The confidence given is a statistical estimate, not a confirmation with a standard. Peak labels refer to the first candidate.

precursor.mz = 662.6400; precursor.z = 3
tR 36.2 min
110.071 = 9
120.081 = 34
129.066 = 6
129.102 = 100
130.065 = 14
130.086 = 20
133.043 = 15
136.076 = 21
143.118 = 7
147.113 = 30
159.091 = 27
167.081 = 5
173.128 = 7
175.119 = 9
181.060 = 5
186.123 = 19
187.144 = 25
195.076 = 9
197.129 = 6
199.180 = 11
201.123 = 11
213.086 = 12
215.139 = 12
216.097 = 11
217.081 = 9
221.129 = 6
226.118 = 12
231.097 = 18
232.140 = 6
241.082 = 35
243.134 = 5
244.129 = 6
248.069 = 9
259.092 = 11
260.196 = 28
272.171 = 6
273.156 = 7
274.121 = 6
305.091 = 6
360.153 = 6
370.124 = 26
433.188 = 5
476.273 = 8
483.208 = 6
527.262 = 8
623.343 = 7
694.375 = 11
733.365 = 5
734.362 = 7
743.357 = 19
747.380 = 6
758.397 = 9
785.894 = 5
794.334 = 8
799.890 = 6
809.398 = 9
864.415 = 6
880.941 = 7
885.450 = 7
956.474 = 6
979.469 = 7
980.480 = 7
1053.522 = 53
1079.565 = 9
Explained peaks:
- 120.081: imm F
- 129.102: y1-H2O
- 130.086: y1-NH3
- 133.043: imm C(cam)
- 147.113: y1
- 186.123: internal GK
- 215.139: internal EL-CO
- 217.081: internal TD
- 231.097: a2
- 241.082: b2-H2O
- 243.134: internal EL
- 248.069: internal C[Carbamidomethyl]S
- 259.092: b2
- 260.196: y2
- 273.156: internal SGK
- 274.121: internal LC[Carbamidomethyl]
- 305.091: internal C[Carbamidomethyl]SG
- 360.153: internal PFD
- 370.124: b3-H2O
- 433.188: internal C[Carbamidomethyl]SGK
- 476.273: y4
- 483.208: b4-H2O
- 527.262: y9++
- 623.343: y5
- 694.375: y6
- 734.362: y13-H2O++
- 743.357: y13++
- 799.890: y14++
- 809.398: y7
- 864.415: y15++
- 956.474: y8
- 1053.522: y9
Candidate sequences: {"EEELC[Carbamidomethyl]SGKPFDAFTDLK": "strong, 90%"}
Precursor mass error: -5.4 ppm
From protein: Vitronectin (VTN, P04004)
Neutral mass: 1984.898 Da
Order taken from the database: C5-K8, T14-D15

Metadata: The biological source of the sample is Homo sapiens. Conditions of this sample: material: urine; clinical group: healthy; extract: protein fraction (ultrafiltration retentate, digested); fraction: fraction 6; method: LC-MS/MS, Q Exactive. Fragmentation method: HCD.